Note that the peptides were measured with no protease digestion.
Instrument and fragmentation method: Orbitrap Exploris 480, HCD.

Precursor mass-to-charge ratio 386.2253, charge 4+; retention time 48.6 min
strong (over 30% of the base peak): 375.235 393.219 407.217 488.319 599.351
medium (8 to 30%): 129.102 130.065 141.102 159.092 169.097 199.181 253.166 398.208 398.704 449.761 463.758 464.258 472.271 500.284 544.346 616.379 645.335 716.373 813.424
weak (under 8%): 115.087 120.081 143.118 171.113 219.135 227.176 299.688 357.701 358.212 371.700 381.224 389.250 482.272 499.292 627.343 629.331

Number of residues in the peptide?
It has 13 residues.

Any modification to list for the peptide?
None to report.

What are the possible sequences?
KDKWSPALQIRTV (99%)

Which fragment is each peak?
  141.10 int PA-CO
  159.09 immonium W
  169.10 int PA
  219.14 y2
  299.69 y5-H2O²⁺
  358.21 y3-NH3
  371.70 b6²⁺
  375.24 y3
  398.21 b7-H2O²⁺
  398.70 b7-NH3²⁺
  407.22 b7²⁺
  463.76 b8²⁺
  464.26 b8²⁺ isotope
  488.32 y4
  599.35 y5-NH3
  616.38 y5
  645.34 b5
  813.42 b7

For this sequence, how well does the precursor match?
The error is -0.3 ppm, given a calculated m/z of 386.2254.

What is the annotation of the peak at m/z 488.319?
The identity of the m/z 488.319 peak is y4: the last 4 residues (IRTV), charge 1+.

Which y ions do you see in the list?
y2, y3, y4 and y5.

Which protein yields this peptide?
Ubiquitin-conjugating enzyme E2 N (UBE2N, P61088, Homo sapiens), residues 92 to 104 (shared; other genes: 1).